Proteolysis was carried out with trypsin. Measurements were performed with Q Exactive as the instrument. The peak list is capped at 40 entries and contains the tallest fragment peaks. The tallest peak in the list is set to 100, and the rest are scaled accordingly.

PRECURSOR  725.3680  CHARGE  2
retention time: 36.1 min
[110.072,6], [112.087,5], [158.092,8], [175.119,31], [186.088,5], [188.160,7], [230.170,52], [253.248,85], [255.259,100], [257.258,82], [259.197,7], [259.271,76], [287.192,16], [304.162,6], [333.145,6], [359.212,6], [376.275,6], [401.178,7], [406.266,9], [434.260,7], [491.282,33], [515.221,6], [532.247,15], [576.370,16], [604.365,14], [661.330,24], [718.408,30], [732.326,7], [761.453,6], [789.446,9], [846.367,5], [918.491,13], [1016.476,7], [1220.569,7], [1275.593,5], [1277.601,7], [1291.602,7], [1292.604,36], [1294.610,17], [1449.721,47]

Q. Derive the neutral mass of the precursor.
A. It comes to 1448.721 Da, via (m/z − 1.00728) × 2.

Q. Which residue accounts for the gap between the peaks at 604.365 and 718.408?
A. The gap equals 114.043 and corresponds to asparagine (N), which has a residue mass of 114.043.

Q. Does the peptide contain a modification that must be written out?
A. Yes, namely a TMT 6/10/11-plex tag on the N-terminus.

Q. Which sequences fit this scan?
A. (tmt)-GFGINAENNER - very high, 99%

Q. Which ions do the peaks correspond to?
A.
175.119	y1
304.162	y2
532.247	y4
732.326	y6
846.367	y7
1016.476	y9
287.192	b1
434.260	b2
491.282	b3
604.365	b4
718.408	b5
789.446	b6
918.491	b7
158.092	y1-NH3
401.178	y3-NH3
515.221	y4-NH3
259.197	a1
406.266	a2
576.370	a4
761.453	a6
1449.721	precursor
112.087	imm R-NH3
230.170	cleaved tag

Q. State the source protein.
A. Convicilin (cvc, Q9M3X6, Pisum sativum), residues 534 to 544; the same sequence is also encoded elsewhere (other genes: 7).